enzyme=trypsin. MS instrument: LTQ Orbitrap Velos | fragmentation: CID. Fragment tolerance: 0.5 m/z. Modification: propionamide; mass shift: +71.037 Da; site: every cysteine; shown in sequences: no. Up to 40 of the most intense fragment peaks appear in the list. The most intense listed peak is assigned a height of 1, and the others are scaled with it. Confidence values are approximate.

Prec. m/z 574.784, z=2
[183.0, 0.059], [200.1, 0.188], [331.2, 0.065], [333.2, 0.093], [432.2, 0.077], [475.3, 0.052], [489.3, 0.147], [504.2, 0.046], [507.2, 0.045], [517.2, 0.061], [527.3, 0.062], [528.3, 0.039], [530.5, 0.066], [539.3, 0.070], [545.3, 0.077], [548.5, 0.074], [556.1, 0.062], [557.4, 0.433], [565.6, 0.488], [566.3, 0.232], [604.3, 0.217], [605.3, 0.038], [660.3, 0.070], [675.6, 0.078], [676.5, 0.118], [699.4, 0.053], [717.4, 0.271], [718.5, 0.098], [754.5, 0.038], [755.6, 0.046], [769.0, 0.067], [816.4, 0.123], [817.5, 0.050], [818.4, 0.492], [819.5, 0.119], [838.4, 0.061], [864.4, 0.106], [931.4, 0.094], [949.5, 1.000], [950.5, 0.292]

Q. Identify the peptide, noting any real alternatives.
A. AQMTLDGVGEK
Confidence in the match: high, 99%

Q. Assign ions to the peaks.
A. 333.2 = y3, 489.3 = y5, 604.3 = y6, 717.4 = y7, 818.4 = y8, 949.5 = y9, 475.3 = y9^2, 539.3 = y10^2, 200.1 = b2, 331.2 = b3, 545.3 = b5, 660.3 = b6, 816.4 = b8, 931.4 = y9-18, 183.0 = b2-17, 527.3 = b5-18, 517.2 = a5, 565.6 = precursor-18^2, 605.3 = y6 iso1, 718.5 = y7 iso1, 817.5 = b8 iso1, 819.5 = y8 iso1, 950.5 = y9 iso1

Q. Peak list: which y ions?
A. y3, y5, y6, y7, y8, y9 and y10.

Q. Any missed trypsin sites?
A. None present.

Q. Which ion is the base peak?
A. m/z 949.5, ion y9, the last 9 residues (MTLDGVGEK), charge 1+.

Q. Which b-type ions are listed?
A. b2, b3, b5, b6 and b8.